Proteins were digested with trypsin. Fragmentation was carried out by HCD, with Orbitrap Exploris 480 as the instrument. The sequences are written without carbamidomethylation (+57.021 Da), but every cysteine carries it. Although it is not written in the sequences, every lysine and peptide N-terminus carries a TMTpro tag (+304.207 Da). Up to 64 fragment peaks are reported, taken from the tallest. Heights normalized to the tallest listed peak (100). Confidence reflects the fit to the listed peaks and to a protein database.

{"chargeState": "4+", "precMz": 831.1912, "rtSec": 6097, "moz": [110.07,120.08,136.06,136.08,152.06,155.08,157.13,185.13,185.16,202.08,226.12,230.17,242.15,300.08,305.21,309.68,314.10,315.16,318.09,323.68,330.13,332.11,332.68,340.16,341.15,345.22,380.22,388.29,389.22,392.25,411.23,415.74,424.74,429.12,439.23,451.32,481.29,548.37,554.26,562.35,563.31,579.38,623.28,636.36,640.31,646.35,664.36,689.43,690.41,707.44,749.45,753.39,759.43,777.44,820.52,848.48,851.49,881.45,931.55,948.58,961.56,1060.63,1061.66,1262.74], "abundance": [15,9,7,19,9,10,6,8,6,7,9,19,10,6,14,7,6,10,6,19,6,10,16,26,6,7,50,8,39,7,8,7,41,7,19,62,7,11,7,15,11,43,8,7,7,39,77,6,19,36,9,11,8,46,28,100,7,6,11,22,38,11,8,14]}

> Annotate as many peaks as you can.
int. PG: 155.08
int. IA-28: 157.13
int. IA: 185.13
int. SN: 202.08
int. PGA: 226.12
int. IQ: 242.15
int. DDS-18: 300.08
whole tag: 305.21
int. DSE-18: 314.10
int. SNI: 315.16
int. DDS: 318.09
int. VDD: 330.13
int. DSE: 332.11
int. PGAN: 340.16
int. DPGA: 341.15
b1: 392.25
int. PGANV: 439.23
y1: 451.32
y2-17: 562.35
b3: 563.31
y2: 579.38
a4: 636.36
b4-18: 646.35
b4: 664.36
y3-18: 689.43
y3-17: 690.41
y3: 707.44
a5: 749.45
b5-18: 759.43
b5: 777.44
y4: 820.52
b6: 848.48
y5-17: 931.55
y5: 948.58
b7: 961.56
b8: 1060.63
y6: 1061.66
y8: 1262.74

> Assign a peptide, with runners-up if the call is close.
SNGTIALVDDSEDPGANVSNIQLQQK
Probability correct: 99%

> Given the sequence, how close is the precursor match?
We calculate m/z 831.1909, so the error is +0.4 ppm.

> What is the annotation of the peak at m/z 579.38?
The m/z 579.38 peak is y2, meaning the last 2 residues (QK), charge 1+.

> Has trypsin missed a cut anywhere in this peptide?
No site was missed.